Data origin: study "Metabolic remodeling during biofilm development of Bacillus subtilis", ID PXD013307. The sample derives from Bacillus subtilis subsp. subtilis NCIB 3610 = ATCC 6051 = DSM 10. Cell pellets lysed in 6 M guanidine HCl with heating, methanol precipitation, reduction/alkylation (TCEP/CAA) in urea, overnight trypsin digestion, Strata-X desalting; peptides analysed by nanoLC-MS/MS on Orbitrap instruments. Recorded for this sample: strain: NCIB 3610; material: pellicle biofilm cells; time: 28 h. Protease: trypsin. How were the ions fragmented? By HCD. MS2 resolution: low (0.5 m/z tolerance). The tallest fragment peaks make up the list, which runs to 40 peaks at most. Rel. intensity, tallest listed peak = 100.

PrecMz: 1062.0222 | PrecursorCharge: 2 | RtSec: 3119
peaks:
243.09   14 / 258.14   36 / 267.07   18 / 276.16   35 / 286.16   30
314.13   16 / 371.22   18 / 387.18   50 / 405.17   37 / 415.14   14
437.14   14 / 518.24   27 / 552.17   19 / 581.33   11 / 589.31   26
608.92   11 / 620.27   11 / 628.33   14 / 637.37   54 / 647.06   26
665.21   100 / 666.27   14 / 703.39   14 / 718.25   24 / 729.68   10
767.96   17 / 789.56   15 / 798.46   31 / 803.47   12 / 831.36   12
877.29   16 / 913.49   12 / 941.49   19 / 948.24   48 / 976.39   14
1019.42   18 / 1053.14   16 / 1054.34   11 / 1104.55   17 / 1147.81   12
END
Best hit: LDGIEHPDVQGMIEAIEEK
Probability correct: 0.99
Modifications: none | Chemical formula: C91H147N23O33S | Share of listed intensity explained: 77% | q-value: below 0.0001 | Protein match: 4-diphosphocytidyl-2-C-methyl-D-erythritol kinase (ispE, P37550) | Protein positions: 186-204
Fragment annotation:
- 258.14: a3
- 276.16: y2
- 286.16: b3
- 371.22: a4
- 387.18: y3-H2O
- 405.17: y3
- 518.24: y4
- 581.33: b11++
- 589.31: y5
- 637.37: a6
- 647.06: b12++ or b6-H2O
- 665.21: b6
- 666.27: b6 13C
- 703.39: b13++
- 718.25: y6
- 767.96: b14++
- 798.46: y14++
- 803.47: b15++
- 831.36: y7
- 877.29: b8
- 948.24: y17++
- 976.39: b9
- 1019.42: y9
- 1053.14: prec-H2O++
- 1104.55: b10